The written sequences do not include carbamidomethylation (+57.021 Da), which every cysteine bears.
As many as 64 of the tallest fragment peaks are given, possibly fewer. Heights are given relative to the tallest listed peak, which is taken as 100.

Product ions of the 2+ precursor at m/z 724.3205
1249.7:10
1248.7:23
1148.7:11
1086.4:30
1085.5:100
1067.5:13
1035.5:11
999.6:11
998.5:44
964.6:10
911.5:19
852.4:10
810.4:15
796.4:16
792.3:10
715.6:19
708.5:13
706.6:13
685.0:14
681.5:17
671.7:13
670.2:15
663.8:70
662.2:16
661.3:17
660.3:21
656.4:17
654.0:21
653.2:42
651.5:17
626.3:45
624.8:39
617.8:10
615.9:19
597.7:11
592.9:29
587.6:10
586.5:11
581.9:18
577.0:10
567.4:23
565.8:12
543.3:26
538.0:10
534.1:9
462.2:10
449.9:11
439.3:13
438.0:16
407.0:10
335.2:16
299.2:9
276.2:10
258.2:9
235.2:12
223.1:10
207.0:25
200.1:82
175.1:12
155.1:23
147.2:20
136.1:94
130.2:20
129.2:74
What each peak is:
mz,ion
129.2,b2+
136.1,Y immonium
147.2,y1+
200.1,b3+
258.2,y2-H2O+
276.2,y2+
335.2,a4+
439.3,y3+
543.3,y9++
567.4,y4+
624.8,y10++
651.5,b12++ or y11-H2O++
660.3,y11++
681.5,y5+
715.6,p-H2O++
796.4,y6+
911.5,y7+
998.5,y8+
999.6,y8+ 13C
1067.5,y9-H2O+
1085.5,y9+
1086.4,y9+ 13C
1248.7,y10+
1249.7,y10+ 13C
ID: GAAYSSDDNKYEK (prob. 0.99)
Elemental formula: C61H90N16O25
Calculated mass: 1446.6263 Da
Backbone bonds with an ion: 11 of 12
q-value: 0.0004
Source protein: Membrane protein insertase YidC (yidC, P57131)

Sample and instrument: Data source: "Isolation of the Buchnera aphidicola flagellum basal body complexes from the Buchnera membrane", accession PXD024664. Sample: Buchnera aphidicola str. APS (Acyrthosiphon pisum). The sample: strain: APS (symbiont of Acyrthosiphon pisum); material: Buchnera cells isolated from pea aphids; host: Acyrthosiphon pisum line LSR1, 4th instar. Proteins were cut into peptides with trypsin. Mass spectrometer: Orbitrap Fusion. Fragment masses are of low resolution, good to about 0.5 m/z.